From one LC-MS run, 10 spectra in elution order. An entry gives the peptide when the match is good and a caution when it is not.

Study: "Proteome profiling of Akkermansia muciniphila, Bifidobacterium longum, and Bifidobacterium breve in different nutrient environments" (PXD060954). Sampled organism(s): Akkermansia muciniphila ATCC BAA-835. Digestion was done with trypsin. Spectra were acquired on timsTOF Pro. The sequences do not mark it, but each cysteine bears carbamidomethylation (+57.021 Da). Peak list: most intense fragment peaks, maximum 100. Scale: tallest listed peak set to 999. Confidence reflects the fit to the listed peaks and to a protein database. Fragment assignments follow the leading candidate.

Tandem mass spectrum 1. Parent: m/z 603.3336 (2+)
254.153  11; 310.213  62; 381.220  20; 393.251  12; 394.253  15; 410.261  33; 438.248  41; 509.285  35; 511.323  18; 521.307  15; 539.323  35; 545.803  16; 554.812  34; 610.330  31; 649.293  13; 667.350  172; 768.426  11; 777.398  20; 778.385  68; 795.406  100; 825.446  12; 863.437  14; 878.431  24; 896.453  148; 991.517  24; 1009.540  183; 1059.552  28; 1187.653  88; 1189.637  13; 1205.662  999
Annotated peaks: precursor+ at 1205.662 | y10+ at 1009.540 | y7+ at 667.350 | y9+ at 896.453 | y8+ at 795.406 | y8-NH3+ at 778.385 | b3+ at 310.213 | y4+ at 438.248 | b5+ at 539.323 | y5+ at 509.285 | y11++ at 554.812 | y6+ at 610.330 | b11+ at 1059.552 | y10-H2O+ at 991.517 | y9-H2O+ at 878.431 | y3+ at 381.220 | y8-H2O+ at 777.398 | a5+ at 511.323 | y11-H2O++ at 545.803 | b5-H2O+ at 521.307 | b9+ at 825.446 | b4-H2O+ at 393.251 | b8+ at 768.426
Call: PVLTQGTAGPHK
P(correct): 0.99

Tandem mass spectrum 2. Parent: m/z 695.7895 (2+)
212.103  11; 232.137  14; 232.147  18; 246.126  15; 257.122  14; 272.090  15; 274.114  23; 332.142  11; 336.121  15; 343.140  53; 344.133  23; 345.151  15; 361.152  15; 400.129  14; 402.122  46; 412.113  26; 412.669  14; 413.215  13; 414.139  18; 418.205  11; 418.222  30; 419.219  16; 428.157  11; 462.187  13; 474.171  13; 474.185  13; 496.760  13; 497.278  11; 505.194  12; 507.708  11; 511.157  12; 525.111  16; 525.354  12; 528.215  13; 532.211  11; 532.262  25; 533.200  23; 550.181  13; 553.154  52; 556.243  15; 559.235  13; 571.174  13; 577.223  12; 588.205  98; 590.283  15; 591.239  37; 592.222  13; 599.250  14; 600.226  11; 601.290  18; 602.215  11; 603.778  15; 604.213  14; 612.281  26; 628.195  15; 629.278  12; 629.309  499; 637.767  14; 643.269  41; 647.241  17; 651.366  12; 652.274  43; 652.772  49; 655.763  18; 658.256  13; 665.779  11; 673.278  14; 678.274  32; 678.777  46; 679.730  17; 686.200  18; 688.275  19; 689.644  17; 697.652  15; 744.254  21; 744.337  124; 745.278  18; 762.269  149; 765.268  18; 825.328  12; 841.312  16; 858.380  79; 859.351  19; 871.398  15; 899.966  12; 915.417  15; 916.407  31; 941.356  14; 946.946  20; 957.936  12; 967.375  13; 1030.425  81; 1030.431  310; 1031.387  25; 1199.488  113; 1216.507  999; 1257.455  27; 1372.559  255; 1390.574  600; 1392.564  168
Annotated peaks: y10+ at 1216.507 | precursor+ at 1390.574 | y5+ at 629.309 | y9+ at 1030.431 | b7+ at 762.269 | y6+ at 744.337 | y10-NH3+ at 1199.488 | y7+ at 858.380 | b3-H2O+ at 343.140 | y11++ isotope at 652.772 | internal N[Deamidated]GND at 402.122 | y11++ at 652.274 | y11-H2O++ at 643.269 | y3+ at 418.222 | y5-NH3+ at 612.281 | y4+ at 532.262 | b5+ at 533.200 | b7-H2O+ at 744.254 | b6+ at 647.241 | b8-H2O+ at 841.312 | b3+ at 361.152 | y8+ at 915.417 | y2+ at 232.137 | internal PN at 212.103
Call: SSWN[Deamidated]GNDPNWGR
P(correct): 0.98

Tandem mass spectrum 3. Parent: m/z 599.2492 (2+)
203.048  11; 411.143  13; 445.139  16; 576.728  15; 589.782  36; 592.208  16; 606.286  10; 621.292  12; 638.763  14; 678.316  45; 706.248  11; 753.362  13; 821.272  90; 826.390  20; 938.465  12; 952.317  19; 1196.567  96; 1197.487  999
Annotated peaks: precursor+ at 1197.487 | b7+ at 821.272 | b8+ at 952.317 | b4+ at 445.139 | b5+ at 592.208 | y6+ at 753.362 | b6+ at 706.248 | y5+ at 606.286
Call: M[Oxidation]EAD[Dehydrated]FNDMVK
P(correct): 0.25
Could also be: M[Oxidation]E[Dehydrated]ADFNDMVK 0.15; something else 0.60
Localization is not certain.

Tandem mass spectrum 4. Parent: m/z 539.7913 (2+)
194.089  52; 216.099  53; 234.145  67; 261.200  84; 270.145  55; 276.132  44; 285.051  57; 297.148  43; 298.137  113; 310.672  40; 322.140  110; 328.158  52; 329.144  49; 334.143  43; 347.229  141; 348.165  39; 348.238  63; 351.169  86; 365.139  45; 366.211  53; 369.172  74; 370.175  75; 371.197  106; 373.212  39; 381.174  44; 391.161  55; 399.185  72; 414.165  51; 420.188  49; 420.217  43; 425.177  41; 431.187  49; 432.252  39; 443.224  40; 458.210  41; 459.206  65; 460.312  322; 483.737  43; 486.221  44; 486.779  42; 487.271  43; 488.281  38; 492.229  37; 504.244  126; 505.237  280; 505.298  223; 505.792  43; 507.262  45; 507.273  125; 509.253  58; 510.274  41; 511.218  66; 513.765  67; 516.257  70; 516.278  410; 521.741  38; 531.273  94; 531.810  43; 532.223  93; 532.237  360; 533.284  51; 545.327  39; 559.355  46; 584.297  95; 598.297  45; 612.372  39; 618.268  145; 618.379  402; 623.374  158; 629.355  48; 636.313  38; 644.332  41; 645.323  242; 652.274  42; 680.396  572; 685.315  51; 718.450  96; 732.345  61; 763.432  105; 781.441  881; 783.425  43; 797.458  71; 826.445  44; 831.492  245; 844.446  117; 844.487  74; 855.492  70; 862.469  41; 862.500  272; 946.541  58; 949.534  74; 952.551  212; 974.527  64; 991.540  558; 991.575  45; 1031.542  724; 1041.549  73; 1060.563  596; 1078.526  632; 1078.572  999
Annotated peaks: precursor+ at 1078.572 | y7+ at 781.441 | y6+ at 680.396 | y9+ at 991.540 | y4+ at 460.312 | y8-H2O+ at 862.500 | y5+ at 623.374 | y3+ at 347.229 | b3+ at 298.137 | internal TGY at 322.140 | y7-H2O+ at 763.432 | precursor-NH3++ at 531.273 | internal Q[Ammonia-loss]VTG at 369.172 | b4+ at 399.185 | y2+ at 234.145 | y9-NH3+ at 974.527 | b7+ at 732.345 | a3+ at 270.145 | b4-H2O+ at 381.174 | y9-H2O++ at 487.271 | y8-NH3++ at 432.252
Call: SQ[Ammonia-loss]VTGYLLSK
P(correct): 0.70
Could also be: something else 0.30

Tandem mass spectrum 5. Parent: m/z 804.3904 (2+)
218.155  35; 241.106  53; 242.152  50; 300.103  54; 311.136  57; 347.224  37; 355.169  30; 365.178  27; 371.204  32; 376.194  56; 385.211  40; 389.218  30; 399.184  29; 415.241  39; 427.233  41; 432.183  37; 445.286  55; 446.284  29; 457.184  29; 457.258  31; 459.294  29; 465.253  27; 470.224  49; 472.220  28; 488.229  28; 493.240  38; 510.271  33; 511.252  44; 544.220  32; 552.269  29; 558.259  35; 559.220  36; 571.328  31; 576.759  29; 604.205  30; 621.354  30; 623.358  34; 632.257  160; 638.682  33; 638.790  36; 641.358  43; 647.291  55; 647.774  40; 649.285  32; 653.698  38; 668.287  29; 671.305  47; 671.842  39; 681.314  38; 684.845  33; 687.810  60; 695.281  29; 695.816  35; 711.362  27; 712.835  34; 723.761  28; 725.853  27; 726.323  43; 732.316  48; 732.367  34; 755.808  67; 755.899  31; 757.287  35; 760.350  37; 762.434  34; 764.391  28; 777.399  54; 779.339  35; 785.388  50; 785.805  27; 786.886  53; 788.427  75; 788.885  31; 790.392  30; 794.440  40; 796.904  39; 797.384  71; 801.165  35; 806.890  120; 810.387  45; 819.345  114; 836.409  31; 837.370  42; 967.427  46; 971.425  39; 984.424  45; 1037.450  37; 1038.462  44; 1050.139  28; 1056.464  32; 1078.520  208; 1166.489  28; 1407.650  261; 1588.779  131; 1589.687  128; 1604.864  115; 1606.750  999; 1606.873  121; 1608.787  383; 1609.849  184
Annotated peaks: no ion series assigned
Call: no peptide assigned

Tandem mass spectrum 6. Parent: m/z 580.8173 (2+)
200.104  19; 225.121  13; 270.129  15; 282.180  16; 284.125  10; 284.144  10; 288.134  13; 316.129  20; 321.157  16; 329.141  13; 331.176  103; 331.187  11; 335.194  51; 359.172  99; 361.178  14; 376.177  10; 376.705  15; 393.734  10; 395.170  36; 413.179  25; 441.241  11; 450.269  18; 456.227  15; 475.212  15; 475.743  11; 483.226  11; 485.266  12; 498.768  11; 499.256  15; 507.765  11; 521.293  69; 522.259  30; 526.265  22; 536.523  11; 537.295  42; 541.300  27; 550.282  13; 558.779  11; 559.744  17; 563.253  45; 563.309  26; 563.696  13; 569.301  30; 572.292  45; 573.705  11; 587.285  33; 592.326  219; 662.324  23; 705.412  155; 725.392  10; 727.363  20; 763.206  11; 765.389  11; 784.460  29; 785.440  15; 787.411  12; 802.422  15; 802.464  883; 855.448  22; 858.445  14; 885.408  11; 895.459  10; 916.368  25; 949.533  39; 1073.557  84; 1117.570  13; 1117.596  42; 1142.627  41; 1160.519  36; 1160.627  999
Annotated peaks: precursor+ at 1160.627 | y8+ at 802.464 | y6+ at 592.326 | y7+ at 705.412 | a4+ at 331.176 | b4+ at 359.172 | y5+ at 521.293 | y3+ at 335.194 | y9+ at 949.533 | b6+ at 569.301 | y8-H2O+ at 784.460 | b8+ at 727.363 | internal PIA at 282.180 | b5+ at 456.227 | y8-NH3+ at 785.440 | internal T[Dehydrated]GF at 288.134 | b10-H2O+ at 895.459
Call: AT[Dehydrated]GFPIASVSTK
P(correct): 0.85
Could also be: something else 0.15

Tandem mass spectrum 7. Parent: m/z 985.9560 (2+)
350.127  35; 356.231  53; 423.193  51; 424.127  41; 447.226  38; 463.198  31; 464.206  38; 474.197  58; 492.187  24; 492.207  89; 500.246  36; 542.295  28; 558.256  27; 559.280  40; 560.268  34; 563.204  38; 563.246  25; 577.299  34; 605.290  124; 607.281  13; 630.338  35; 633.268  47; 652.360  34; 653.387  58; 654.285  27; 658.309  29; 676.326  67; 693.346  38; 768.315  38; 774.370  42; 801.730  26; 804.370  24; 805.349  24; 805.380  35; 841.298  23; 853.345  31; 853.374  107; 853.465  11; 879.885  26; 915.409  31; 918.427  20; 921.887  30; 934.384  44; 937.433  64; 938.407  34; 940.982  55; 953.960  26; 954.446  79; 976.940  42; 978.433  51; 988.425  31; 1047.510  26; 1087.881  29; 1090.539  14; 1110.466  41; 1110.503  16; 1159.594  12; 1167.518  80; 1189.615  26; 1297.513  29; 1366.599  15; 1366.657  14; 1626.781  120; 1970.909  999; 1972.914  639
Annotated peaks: precursor+ at 1970.909 | b6+ at 605.290 | y15+ at 1626.781 | y7+ at 853.374 | b5+ at 492.207 | y11+ at 1167.518 | b7+ at 676.326 | b5-H2O+ at 474.197 | precursor-H2O++ at 976.940 | y15-NH3++ at 805.380 | a6+ at 577.299 | b11-NH3+ at 988.425 | b7-H2O+ at 658.309 | precursor-CH4SO++ at 953.960 | b10+ at 918.427 | y10+ at 1110.503
Call: AASDFLAQGGSLGYM[Oxidation]HAMK
P(correct): 0.55
Could also be: AASDFLAQGGSLGYMHAM[Oxidation]K 0.35
Localization is not certain.

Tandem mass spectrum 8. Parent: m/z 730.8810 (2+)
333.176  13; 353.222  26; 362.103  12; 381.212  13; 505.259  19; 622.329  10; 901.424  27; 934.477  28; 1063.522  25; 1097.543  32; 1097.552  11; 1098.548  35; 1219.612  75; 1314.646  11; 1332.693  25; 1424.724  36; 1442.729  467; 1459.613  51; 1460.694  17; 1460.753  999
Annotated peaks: precursor+ at 1460.753 | y12+ at 1219.612 | y9+ at 934.477 | y10+ at 1063.522 | y13+ at 1332.693 | y5+ at 505.259 | b4-NH3+ at 381.212 | y3+ at 333.176 | b13+ at 1314.646
Call: QLGVESDKVTADAK
P(correct): 0.90

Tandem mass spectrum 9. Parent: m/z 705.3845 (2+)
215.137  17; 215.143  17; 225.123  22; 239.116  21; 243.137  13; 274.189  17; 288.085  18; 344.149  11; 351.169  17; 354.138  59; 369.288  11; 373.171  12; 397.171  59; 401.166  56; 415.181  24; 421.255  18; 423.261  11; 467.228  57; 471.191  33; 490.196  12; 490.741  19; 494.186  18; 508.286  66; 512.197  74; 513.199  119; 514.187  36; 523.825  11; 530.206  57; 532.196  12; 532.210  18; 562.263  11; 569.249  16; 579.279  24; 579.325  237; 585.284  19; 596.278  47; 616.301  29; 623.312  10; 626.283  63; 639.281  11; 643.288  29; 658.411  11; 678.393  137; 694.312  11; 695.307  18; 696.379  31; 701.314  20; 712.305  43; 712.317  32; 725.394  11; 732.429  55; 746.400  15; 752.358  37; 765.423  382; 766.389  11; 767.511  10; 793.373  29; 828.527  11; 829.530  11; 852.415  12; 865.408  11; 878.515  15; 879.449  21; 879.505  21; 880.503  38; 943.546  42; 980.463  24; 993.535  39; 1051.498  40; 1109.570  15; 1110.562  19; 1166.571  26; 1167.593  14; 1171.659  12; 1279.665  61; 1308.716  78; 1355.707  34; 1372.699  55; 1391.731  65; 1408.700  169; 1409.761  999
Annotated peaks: precursor+ at 1409.761 | y12+ at 1308.716 | b3+ at 354.138 | b4+ at 467.228 | y9+ at 943.546 | b10+ at 1051.498 | b7+ at 752.358 | precursor-H2O++ at 696.379 | b9+ at 980.463 | b2+ at 239.116 | b9++ at 490.741 | y11+ at 1171.659 | y6+ at 658.411 | y8+ isotope at 829.530 | y8+ at 828.527 | b6+ at 639.281
Call: THDIN[Deamidated]GLVEAIVK
P(correct): 0.80
Could also be: something else 0.20

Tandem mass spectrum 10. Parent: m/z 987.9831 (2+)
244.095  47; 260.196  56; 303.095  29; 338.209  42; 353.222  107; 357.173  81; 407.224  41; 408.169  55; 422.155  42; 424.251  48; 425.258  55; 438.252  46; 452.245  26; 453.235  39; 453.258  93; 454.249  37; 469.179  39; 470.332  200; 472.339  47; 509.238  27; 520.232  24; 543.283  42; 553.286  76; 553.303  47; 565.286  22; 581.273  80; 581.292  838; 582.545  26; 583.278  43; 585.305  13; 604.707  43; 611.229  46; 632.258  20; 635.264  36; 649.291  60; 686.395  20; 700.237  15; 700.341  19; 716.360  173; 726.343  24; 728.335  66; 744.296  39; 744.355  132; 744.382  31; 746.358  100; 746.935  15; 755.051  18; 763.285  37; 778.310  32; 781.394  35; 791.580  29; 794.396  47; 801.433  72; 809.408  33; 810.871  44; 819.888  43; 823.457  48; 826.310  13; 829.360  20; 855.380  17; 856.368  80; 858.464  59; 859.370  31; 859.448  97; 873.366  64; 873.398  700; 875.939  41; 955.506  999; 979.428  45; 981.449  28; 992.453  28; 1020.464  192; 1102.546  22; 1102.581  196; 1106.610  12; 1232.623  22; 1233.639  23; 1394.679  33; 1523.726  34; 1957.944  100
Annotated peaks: y9+ at 955.506 | b5+ at 581.292 | b7+ at 873.398 | y4+ at 470.332 | y10+ at 1102.581 | b8+ at 1020.464 | a6+ at 716.360 | b6+ at 744.355 | b7-NH3+ at 856.368 | y7+ at 801.433 | y8+ at 858.464 | y2+ at 260.196 | y14-NH3++ at 810.871 | b3+ at 338.209 | y10-NH3++ at 543.283 | internal EYE at 422.155 | y15++ at 875.939 | y13+ at 1523.726 | y12+ at 1394.679 | b4+ at 452.245 | b6-H2O+ at 726.343 | b7-H2O+ at 855.380
Call: [Glu->pyro-Glu]-ELLNEYEFPGDDTPIIK
P(correct): 0.75
Could also be: something else 0.25